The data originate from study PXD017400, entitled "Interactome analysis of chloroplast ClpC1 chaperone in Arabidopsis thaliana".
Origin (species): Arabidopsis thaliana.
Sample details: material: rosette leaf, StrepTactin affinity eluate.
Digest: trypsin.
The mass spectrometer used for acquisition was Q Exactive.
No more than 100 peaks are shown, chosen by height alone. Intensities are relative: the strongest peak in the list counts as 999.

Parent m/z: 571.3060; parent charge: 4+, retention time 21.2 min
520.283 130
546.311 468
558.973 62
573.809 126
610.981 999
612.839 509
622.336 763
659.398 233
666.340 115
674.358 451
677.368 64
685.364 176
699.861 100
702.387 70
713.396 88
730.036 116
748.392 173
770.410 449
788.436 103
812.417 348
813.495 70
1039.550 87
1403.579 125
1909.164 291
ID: TQRGIEKPEPPNFEIGWKR, strong, 90%
Modifications: none
Molecular formula: C103H160N30O29
Matched intensity: 47%
Bonds covered: 7 of 18
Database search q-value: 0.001
Organism: Arabidopsis thaliana
Order taken from the database: T1-E6, K7-E9, P11-N12, G16-R19
Explained peaks: 520.283 b9^2 | 546.311 y4 | 573.809 y9^2 | 622.336 y10^2 | 659.398 y5 | 674.358 b12^2 | 685.364 b6 | 788.436 y6 | 812.417 b14^2 | 1039.550 b9